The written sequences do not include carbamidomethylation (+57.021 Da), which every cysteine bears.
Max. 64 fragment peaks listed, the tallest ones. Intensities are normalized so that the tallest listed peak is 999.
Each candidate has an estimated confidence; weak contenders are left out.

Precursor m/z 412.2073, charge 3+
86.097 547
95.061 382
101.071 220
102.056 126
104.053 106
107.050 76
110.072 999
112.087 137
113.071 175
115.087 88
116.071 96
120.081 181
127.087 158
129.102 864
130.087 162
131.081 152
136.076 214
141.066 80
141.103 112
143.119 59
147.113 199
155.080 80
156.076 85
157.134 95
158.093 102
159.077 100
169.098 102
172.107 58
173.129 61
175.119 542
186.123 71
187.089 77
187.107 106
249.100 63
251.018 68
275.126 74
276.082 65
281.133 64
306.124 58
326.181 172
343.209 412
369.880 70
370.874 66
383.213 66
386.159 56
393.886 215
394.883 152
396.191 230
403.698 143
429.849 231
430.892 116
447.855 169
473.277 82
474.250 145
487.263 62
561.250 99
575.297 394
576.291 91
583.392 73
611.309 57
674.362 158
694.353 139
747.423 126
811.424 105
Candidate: GTQHHVTMPAR [confident]
Modified residues: none
Monoisotopic mass: 1233.6037 Da
Matched intensity: 38%
Bonds covered: 7 of 10
Measured neutral mass: 1233.600 Da
Residues the ladder does not order: G1-T2, Q3-H4, P9-A10
Explained peaks:
| m/z | ion |
|---|---|
| 175.119 | y1 +R |
| 343.209 | y3 +PA |
| 172.107 | y3^2 |
| 474.250 | y4 +M |
| 575.297 | y5 +T |
| 674.362 | y6 +V |
| 811.424 | y7 +H |
| 159.077 | b2 +GT |
| 561.250 | b5 +QHH |
| 281.133 | b5^2 |
| 158.093 | y1-NH3 |
| 326.181 | y3-NH3 |
| 141.066 | b2-H2O |
| 131.081 | a2 |
| 101.071 | imm. Q |
| 104.053 | imm. M |
| 110.072 | imm. H |
| 112.087 | imm. R-NH3 |

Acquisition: Protein digestion was performed with trypsin. MS instrument: Q Exactive HF | fragmentation: HCD.